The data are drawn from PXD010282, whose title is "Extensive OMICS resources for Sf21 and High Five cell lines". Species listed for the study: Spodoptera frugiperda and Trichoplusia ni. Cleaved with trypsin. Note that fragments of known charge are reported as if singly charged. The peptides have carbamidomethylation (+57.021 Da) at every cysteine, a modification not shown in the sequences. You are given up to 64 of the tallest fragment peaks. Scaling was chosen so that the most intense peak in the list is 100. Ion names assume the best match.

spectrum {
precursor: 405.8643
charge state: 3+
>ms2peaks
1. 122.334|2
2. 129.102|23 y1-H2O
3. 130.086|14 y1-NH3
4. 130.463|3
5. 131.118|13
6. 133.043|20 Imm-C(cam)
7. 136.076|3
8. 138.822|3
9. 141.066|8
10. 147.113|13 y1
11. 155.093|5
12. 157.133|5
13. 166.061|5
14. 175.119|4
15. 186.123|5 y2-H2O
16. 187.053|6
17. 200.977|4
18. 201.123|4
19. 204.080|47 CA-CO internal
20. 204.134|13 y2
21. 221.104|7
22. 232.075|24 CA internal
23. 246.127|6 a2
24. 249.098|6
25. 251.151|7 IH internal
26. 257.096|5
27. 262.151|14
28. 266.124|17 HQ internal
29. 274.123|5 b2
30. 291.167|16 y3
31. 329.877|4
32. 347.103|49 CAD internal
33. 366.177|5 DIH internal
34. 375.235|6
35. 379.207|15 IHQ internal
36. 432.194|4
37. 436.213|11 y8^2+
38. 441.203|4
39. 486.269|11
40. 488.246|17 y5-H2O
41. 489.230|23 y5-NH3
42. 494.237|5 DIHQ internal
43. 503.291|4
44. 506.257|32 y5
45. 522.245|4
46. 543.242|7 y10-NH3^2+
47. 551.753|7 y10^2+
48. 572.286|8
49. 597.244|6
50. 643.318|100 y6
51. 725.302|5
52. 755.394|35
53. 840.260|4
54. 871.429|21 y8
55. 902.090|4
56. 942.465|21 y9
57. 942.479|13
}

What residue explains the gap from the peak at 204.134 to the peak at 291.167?
A residue mass of 87.032, that of serine (S), matches the observed gap of 87.033.

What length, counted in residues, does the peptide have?
It contains 11 residues.

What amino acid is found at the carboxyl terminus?
Lysine, K.

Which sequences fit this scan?
ICADIHQSSGK
Conf.: 0.99
Runners-up: none

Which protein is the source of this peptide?
Vacuolar protein sorting-associated protein 35 (LOC113494390, A0A7E5VJJ9, Trichoplusia ni), residues 402 to 412.

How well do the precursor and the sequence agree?
Using the theoretical m/z of 405.8644, one obtains an error of -0.2 ppm.

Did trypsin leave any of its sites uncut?
No, none.